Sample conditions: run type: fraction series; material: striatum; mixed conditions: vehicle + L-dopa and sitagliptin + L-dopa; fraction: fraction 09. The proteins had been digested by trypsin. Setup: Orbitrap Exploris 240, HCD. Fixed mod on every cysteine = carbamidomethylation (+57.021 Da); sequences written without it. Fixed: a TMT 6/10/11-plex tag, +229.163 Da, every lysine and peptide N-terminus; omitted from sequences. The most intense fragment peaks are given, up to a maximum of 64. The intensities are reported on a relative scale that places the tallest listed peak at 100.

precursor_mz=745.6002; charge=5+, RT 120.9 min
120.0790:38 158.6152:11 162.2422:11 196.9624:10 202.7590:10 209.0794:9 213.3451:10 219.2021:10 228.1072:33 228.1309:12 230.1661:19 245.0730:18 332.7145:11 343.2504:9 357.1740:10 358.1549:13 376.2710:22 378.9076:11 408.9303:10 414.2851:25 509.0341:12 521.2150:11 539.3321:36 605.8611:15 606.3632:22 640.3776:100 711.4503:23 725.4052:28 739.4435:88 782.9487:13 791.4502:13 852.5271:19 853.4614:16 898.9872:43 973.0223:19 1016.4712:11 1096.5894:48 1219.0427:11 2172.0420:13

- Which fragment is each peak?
  * 376.27 = y1 +K
* 539.33 = y2 +Y
* 725.41 = y3 +W
* 853.46 = y4 +Q
* 605.86 = y5++ +K
* 898.99 = y10++
* 343.25 = b1 +L
* 414.29 = b2 +A
* 640.38 = b4 +PE
* 739.44 = b5 +V
* 852.53 = b6 +L
* 1096.59 = b8 +ED
* 711.45 = a5
* 228.13 = int VQ
* 245.07 = int ED
* 358.15 = int LED
* 120.08 = immonium F
* 230.17 = intact tag
* 606.36 = y5++ isotope

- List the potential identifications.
    LAPEVLEDLVQNTEFSEQELKQWYK (high)

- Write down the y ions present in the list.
  y1, y2, y3, y4, y5 and y10.

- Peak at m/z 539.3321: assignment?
  Peak at m/z 539.3321, assigned y2: the last 2 residues (YK), charge 1+.